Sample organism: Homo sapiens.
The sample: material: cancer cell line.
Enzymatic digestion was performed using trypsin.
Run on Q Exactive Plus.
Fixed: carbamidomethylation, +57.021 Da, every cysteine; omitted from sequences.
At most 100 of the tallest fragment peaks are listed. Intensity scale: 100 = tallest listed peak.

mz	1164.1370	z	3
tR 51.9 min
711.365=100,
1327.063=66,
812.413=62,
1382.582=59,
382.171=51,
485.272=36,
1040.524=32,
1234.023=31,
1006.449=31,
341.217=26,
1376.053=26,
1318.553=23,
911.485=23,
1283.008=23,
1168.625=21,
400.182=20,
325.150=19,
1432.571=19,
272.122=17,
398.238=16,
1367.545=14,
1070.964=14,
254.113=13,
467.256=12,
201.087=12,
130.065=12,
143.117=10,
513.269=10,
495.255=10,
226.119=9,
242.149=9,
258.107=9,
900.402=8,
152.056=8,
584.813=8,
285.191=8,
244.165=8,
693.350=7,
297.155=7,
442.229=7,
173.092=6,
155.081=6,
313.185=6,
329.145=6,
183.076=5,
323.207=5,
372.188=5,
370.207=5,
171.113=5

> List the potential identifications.
EAAAGIQWS[+79.9663]EEET[+79.9663]EDEEEEKEVTPESGPPK (near certain)

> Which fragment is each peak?
155.08: int(GP); 171.11: y3^2+; 173.09: a2; 183.08: b2-H2O; 201.09: b2; 242.15: int(IQ); 244.17: y2; 254.11: b3-H2O; 272.12: b3; 313.19: int(AAGI); 323.21: y3-H2O; 325.15: b4-H2O; 341.22: y3; 370.21: int(AGIQ); 372.19: a5; 382.17: b5-H2O; 398.24: y4; 400.18: b5; 467.26: y5-H2O; 485.27: y5; 495.26: b6-H2O; 513.27: b6; 584.81: y11^2+; 693.35: y7-H2O; 711.37: y7; 812.41: y8; 911.49: y9; 1006.45: y18-H3PO4^2+; 1040.52: y10; 1070.96: y19-H3PO4^2+; 1168.63: y11

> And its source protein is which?
28S rRNA (cytosine(4447)-C(5))-methyltransferase (NOP2, P46087), residues 173 to 202.

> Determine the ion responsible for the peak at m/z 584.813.
For m/z 584.813, the assignment is y11^2+: the last 11 residues (KEVTPESGPPK), charge 2+.